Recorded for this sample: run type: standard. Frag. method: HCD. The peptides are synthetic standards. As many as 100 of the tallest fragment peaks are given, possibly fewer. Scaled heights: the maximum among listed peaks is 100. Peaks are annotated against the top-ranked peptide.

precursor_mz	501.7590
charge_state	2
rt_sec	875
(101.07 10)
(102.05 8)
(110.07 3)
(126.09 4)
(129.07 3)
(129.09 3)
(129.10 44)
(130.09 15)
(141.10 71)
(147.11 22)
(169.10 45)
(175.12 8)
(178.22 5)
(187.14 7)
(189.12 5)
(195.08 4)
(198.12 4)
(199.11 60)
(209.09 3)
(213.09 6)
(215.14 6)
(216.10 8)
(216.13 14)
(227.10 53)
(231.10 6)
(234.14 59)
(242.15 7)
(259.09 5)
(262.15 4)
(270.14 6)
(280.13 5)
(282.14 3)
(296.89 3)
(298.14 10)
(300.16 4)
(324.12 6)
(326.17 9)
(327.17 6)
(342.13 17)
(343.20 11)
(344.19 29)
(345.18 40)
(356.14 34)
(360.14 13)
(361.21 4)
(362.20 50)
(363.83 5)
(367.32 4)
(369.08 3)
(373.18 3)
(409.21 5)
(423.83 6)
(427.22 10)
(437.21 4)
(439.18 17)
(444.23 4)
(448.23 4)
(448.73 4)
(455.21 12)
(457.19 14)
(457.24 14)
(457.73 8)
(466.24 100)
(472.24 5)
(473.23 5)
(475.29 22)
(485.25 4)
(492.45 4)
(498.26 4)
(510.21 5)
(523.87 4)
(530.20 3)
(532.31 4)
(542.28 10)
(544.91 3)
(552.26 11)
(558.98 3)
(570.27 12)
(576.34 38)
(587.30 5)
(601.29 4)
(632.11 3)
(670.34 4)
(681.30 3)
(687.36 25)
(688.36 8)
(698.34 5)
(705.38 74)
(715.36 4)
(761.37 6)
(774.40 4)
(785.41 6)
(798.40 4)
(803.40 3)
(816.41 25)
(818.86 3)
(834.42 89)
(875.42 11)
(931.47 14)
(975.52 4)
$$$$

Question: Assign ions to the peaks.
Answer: 147.11 [y1 +K], 234.14 [y2 +S], 362.20 [y3 +Q], 475.29 [y4 +I], 576.34 [y5 +T], 705.38 [y6 +E], 834.42 [y7 +E], 931.47 [y8 +P], 466.24 [y8^2], 169.10 [b2 +AP], 298.14 [b3 +E], 129.10 [y1-18], 130.09 [y1-17], 216.13 [y2-18], 344.19 [y3-18], 345.18 [y3-17], 687.36 [y6-18], 688.36 [y6-17], 816.41 [y7-18], 280.13 [b3-18], 510.21 [b5-18], 141.10 [a2], 270.14 [a3], 187.14 [int. TI-28], 199.11 [int. PE-28], 209.09 [int. PE-18], 213.09 [int. ET-18], 215.14 [int. TI], 216.10 [int. QS], 227.10 [int. PE], 231.10 [int. ET], 242.15 [int. IQ], 259.09 [int. EE], 342.13 [int. EET-18], 343.20 [int. TIQ], 356.14 [int. PEE], 360.14 [int. EET], 472.24 [int. ETIQ], 570.27 [int. PEETI], 698.34 [int. PEETIQ], 101.07 [immonium Q], 102.05 [immonium E]

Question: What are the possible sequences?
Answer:
1) APEETIQSK [0.99]